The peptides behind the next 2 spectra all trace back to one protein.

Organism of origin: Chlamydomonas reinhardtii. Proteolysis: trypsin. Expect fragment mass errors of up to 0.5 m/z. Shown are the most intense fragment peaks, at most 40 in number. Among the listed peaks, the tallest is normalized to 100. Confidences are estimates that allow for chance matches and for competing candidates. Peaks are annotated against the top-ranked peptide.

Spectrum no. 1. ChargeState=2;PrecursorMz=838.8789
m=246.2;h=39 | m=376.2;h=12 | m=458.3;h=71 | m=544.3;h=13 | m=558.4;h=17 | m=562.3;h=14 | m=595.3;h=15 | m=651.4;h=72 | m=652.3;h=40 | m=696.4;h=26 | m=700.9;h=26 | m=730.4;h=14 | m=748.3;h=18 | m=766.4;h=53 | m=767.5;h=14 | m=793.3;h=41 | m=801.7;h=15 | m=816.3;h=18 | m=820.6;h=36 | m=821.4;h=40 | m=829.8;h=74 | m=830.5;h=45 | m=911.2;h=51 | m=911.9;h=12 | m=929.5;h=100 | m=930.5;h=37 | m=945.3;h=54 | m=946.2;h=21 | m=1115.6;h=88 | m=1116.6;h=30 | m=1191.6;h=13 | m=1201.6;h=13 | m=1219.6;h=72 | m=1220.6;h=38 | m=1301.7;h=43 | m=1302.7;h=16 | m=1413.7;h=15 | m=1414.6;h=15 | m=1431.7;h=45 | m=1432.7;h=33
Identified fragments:
mz,ion
246.2,y2 +AR
458.3,y4 +PD
595.3,y5 +H
652.3,y6 +G
766.4,y7 +N
929.5,y8 +Y
1115.6,y9 +W
558.4,y9^2+
1301.7,y10 +W
651.4,y10^2+
700.9,y11^2+ +V
376.2,b3 +EFV
562.3,b4 +W
748.3,b5 +W
1219.6,b9
1431.7,b11 +PD
544.3,b4-H2O
730.4,b5-H2O
1201.6,b9-H2O
1413.7,b11-H2O
1414.6,b11-NH3
1191.6,a9
829.8,precursor-H2O^2+
767.5,y7 isotope
930.5,y8 isotope
1116.6,y9 isotope
1220.6,b9 isotope
1302.7,y10 isotope
1432.7,b11 isotope
Match: EFVWWYNGHPDAR
Estimated probability: 99%
Other contenders: none close

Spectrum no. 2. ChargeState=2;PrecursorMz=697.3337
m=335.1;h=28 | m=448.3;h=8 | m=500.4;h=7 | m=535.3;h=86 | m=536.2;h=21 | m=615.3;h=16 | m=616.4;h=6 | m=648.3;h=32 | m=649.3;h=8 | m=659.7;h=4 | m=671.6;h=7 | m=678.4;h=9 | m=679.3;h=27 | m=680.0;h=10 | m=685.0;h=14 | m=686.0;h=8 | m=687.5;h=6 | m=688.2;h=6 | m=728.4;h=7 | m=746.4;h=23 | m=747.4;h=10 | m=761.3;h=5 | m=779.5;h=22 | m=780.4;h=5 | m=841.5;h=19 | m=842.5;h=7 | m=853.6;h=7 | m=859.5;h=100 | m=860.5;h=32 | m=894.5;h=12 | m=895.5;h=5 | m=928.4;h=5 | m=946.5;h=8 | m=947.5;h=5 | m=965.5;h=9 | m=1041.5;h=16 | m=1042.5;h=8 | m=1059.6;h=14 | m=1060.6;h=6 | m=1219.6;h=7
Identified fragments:
mz,ion
335.1,y3 +C(cam)GV
448.3,y4 +I
535.3,y5 +S
648.3,y6 +L
779.5,y7 +M
894.5,y8 +D
965.5,y9 +A
500.4,b5
615.3,b6 +D
746.4,b7 +M
859.5,b8 +L
946.5,b9 +S
1059.6,b10 +I
1219.6,b11 +C(cam)
728.4,b7-H2O
841.5,b8-H2O
928.4,b9-H2O
1041.5,b10-H2O
536.2,y5 isotope
616.4,b6 isotope
649.3,y6 isotope
747.4,b7 isotope
780.4,y7 isotope
842.5,b8-H2O isotope
860.5,b8 isotope
895.5,y8 isotope
1042.5,b10-H2O isotope
1060.6,b10 isotope
Match: VTEVADMLSIC(cam)GV
Estimated probability: 99%
Other contenders: none close

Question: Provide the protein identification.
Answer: NADPH:adrenodoxin oxidoreductase, mitochondrial (CHLRE_13g562550v5, A0A2K3CZ17).

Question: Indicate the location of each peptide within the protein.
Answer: EFVWWYNGHPDAR (168-180), VTEVADMLSICGV (525-537).

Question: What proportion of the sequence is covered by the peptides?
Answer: Sequence coverage: 26/537 residues, 5%.